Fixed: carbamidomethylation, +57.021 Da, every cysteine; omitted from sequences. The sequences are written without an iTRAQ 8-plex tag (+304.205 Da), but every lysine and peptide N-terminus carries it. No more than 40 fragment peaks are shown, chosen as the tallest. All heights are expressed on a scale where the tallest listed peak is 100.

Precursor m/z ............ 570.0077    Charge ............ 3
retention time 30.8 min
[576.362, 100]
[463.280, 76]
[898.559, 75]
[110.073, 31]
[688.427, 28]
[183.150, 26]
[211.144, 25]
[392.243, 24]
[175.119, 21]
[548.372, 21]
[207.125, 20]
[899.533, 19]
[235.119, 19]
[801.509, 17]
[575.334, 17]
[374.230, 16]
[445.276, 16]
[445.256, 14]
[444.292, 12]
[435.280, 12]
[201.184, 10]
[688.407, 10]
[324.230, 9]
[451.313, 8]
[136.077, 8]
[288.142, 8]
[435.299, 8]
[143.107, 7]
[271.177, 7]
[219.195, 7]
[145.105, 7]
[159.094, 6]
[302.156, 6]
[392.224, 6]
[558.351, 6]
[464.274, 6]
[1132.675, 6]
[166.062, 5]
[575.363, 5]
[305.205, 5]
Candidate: SAIPHPLIMGVIR (confidence 99%)
PTMs: only the fixed ones
Molecular formula: C71[13C]7H134N21[15N]O18S
Monoisotopic mass: 1707.0172 Da
Precursor mass error: -9.3 ppm
Neutral mass: 1707.001 Da
Ions assigned: y1 +R (175.12); y4 +GVI (444.29); y5 +M (575.33); y6 +I (688.43); y7 +L (801.51); y8 +P (898.56); y10 +PH (1132.68); b1 +S (392.24); b2 +A (463.28); b3 +I (576.36); y2-NH3 (271.18); b2-H2O (445.28); b3-H2O (558.35); b6-H2O++ (445.26); a2 (435.28); a3 (548.37); int(IP-CO) (183.15); int(PH-CO) (207.13); int(IP) (211.14); int(PH) (235.12); int(IMG) (302.16); int(PLI) (324.23); Imm-H (110.07)

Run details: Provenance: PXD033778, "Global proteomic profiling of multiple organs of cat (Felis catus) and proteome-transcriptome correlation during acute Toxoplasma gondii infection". Material from Felis catus was analysed. Cats were orally infected with Toxoplasma gondii PRU cysts or given PBS, and six organs were harvested on day 7 post-infection. iTRAQ 8-plex proteomics compared infected and control cats in each organ. Experimental condition: time: 7 days post-infection. Peptides were generated by digestion with trypsin. Mass spectrometer: TripleTOF 5600.